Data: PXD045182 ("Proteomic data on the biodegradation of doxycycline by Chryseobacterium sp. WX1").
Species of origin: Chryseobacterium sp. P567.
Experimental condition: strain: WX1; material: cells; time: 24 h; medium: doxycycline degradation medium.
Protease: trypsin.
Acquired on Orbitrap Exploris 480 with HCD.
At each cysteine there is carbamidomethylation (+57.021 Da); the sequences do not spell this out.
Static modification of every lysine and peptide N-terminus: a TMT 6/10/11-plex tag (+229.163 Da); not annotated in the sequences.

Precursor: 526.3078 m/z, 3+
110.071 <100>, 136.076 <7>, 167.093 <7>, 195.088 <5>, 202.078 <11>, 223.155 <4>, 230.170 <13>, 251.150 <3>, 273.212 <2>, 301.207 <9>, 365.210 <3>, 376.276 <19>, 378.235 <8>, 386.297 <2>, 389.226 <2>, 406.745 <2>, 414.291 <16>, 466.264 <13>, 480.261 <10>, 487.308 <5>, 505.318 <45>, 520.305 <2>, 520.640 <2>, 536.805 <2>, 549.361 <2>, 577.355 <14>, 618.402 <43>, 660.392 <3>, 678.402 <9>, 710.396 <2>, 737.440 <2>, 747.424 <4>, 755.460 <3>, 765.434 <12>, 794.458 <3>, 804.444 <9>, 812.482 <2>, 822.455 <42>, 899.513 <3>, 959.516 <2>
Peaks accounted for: 376.276 [y1 +K] | 505.318 [y2 +E] | 618.402 [y3 +L] | 755.460 [y4 +H] | 378.235 [y4^2+] | 812.482 [y5 +G] | 406.745 [y5^2+] | 899.513 [y6 +S] | 301.207 [b1 +A] | 414.291 [b2 +I] | 577.355 [b3 +Y] | 678.402 [b4 +T] | 765.434 [b5 +S] | 822.455 [b6 +G] | 959.516 [b7 +H] | 480.261 [b7^2+] | 536.805 [b8^2+ +L] | 487.308 [y2-18] | 660.392 [b4-18] | 747.424 [b5-18] | 804.444 [b6-18] | 273.212 [a1] | 386.297 [a2] | 549.361 [a3] | 737.440 [a5] | 794.458 [a6] | 520.305 [p-18^3+] | 167.093 [internal GH-28] | 195.088 [internal GH] | 223.155 [internal HL-28] | 251.150 [internal HL] | 110.071 [imm(H)] | 136.076 [imm(Y)] | 230.170 [cleaved tag] | 520.640 [p-18^3+ M+1]
Best hit: AIYTSGHLEK, probability 99%
Mods: only the fixed ones
Monoisotopic mass: 1575.9026 Da
Bonds covered: 9 of 9
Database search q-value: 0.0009
Peptide ends: one end was not made by the enzyme
Residues the ladder does not order: none